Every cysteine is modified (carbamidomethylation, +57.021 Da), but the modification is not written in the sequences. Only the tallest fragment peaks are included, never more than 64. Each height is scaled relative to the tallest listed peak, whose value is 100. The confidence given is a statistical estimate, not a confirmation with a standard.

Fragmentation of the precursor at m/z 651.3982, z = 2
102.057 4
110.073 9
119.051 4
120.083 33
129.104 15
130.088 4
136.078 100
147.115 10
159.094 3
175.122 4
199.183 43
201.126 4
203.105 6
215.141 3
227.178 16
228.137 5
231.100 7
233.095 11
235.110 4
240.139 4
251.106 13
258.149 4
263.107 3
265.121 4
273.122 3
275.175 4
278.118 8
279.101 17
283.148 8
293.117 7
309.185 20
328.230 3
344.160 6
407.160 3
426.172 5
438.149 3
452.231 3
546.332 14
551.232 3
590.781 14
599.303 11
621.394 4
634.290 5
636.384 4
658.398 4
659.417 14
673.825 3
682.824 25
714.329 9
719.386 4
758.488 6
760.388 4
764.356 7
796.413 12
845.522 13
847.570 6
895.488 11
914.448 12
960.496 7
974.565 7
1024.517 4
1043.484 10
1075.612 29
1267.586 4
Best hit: LITESVIGTIQK
Conf.: confident, 99%
Calculated mass: 1300.7602 Da; Precursor error: +16.6 ppm; Intensity explained: 28%; Cleavages seen: 8 of 11; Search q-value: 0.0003; Source protein: Na+/H+ antiporter (RAK27_06485, A0AAW9K1A9); Position in protein: 598-609
Ions assigned: 102.057 (immonium E), 129.104 (y1-H2O+), 130.088 (y1-NH3+), 147.115 (y1+), 199.183 (a2+), 227.178 (b2+), 258.149 (y2-NH3+), 275.175 (y2+), 328.230 (b3+), 546.332 (y5+), 659.417 (y6+), 758.488 (y7+), 845.522 (y8+), 974.565 (y9+), 1075.612 (y10+)
Probably mixed in: YDFYPSHESIDFYNR, 3+, precursor 651.63. Ions: 175.122 (y1+), 279.101 (b2+), 426.172 (b3+), 452.231 (y3+), 599.303 (y4+), 714.329 (y5+), 914.448 (y7+), 1267.586 (y10+)

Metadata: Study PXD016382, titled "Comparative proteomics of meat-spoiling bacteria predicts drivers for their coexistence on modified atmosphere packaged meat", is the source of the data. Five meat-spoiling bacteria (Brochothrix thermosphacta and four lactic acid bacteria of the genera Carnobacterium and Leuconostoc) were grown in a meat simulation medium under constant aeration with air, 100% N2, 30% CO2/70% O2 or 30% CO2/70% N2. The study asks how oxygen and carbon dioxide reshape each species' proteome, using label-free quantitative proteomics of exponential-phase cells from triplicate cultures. Experimental condition: material: bacterial cells; medium: meat simulation medium; time: exponential growth phase. The digest was prepared with trypsin. Instrument and fragmentation method: Q Exactive HF-X, HCD.